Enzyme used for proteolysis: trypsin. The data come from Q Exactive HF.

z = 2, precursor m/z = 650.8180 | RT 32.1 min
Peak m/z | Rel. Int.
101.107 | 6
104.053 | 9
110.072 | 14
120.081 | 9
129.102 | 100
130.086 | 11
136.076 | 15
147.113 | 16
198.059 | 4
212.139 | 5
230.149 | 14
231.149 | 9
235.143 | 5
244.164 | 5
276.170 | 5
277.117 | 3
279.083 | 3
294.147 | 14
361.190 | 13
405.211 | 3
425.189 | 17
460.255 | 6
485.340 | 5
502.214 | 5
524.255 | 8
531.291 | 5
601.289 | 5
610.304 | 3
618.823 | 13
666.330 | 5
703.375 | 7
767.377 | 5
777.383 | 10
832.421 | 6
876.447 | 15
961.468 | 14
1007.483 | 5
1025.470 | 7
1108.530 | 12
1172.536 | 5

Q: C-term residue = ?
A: Lysine [K].

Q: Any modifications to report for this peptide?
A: Yes. Reportable: oxidation on M10.

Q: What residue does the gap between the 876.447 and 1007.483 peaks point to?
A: Measured gap 131.036 versus residue mass 131.040: a match to methionine (M).

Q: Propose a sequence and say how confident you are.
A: KFEETAAVMM(ox)K
Est. probability: 0.99

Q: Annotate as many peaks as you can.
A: 129.102: y(1)-H2O, 425.189: y(3), 147.113: y(1), 876.447: b(8), 294.147: y(2), 961.468: y(9)-CH4SO, 230.149: y(2)-CH4SO, 361.190: y(3)-CH4SO, 1108.530: y(10)-CH4SO, 130.086: y(1)-NH3, 777.383: b(7), 120.081: immonium F, 104.053: immonium M, 524.255: y(4), 1025.470: y(9), 703.375: y(7)-CH4SO, 101.107: a(1), 460.255: y(4)-CH4SO, 832.421: y(8)-CH4SO, 276.170: b(2), 1007.483: b(9), 531.291: y(5)-CH4SO, 1172.536: y(10), 666.330: y(6), 767.377: y(7), 405.211: b(3), 277.117: y(2)-NH3

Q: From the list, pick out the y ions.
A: y1, y2, y3, y4, y6, y7, y9 and y10.

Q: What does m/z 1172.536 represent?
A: The peak at m/z 1172.536 is the ion y(10), which here means the last 10 residues (FEETAAVMMK), charge 1+.

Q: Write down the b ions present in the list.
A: b2, b3, b7, b8 and b9.

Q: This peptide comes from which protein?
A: Sushi domain-containing protein (DPMN_063350, A0A9D4CB96), residues 159 to 169 (other genes whose proteins hold it: 7).